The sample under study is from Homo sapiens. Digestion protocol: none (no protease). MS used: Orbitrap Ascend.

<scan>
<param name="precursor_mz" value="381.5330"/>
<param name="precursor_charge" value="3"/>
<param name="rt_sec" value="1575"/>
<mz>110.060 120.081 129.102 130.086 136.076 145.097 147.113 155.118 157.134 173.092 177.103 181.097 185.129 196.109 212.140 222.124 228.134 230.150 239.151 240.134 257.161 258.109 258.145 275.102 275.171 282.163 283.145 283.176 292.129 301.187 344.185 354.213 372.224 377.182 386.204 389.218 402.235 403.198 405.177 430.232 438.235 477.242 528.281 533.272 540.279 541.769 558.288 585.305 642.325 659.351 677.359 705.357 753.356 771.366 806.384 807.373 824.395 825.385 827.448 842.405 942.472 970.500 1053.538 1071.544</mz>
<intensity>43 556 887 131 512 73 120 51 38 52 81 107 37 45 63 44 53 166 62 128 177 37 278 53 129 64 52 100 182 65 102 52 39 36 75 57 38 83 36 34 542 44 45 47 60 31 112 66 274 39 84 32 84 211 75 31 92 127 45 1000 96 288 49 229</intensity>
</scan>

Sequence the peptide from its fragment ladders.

For the precursor at m/z 381.5330 in charge state 3+, the neutral mass is 1141.577 Da.

y ions read from the C-terminal end; the starting point is water plus a proton (19.018):
y1 147.113: +128.095 = K
y2 275.171: +128.058 = Q
y3 438.235: +163.064 = Y
y4 585.305: +147.070 = F
y5 642.325: +57.020 = G
y6 771.366: +129.041 = E
y7 842.405: +71.039 = A
y8 970.500: +128.095 = K
y9 1071.544: +101.044 = T
Spacing between the final y ion and MH+: 71.04 = A

b series, read from the N-terminus, starting from a proton (1.007):
b2 173.092: +172.085 = a gap, perhaps A + T
b3 301.187: +128.095 = K
b4 372.224: +71.037 = A
b(n) 558.288: +186.064 = a gap, perhaps W, or A + D, or E + G
b(n) 705.357: +147.069 = F
Subtracting water and the last b ion from MH+: 419.22 = a stretch that the mass alone does not identify

Matched peptide: ATKAEGFYQK. Calculated mass: 1141.577 Da.

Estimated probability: 99%
Peak assignments: immonium F at 120.081, y1-H2O at 129.102, y1-NH3 at 130.086, immonium Y at 136.076, a2 at 145.097, y1 at 147.113, b2 at 173.092, int TK-H2O at 212.140, int TK at 230.150, y2-H2O at 257.161, int AEG at 258.109, y2-NH3 at 258.145, y2 at 275.171, b3-H2O at 283.176, int YQ at 292.129, b3 at 301.187, b4-H2O at 354.213, b4 at 372.224, y6-H2O^2 at 377.182, int KAEG at 386.204, int AEGF at 405.177, int TKAE at 430.232, y3 at 438.235, y8-NH3^2 at 477.242, b6-H2O at 540.279, b6 at 558.288, y4 at 585.305, y5 at 642.325, a7 at 677.359, b7 at 705.357, y6-H2O at 753.356, y6 at 771.366, y7-H2O at 824.395, y7-NH3 at 825.385, y7 at 842.405, y8 at 970.500, y9-H2O at 1053.538, y9 at 1071.544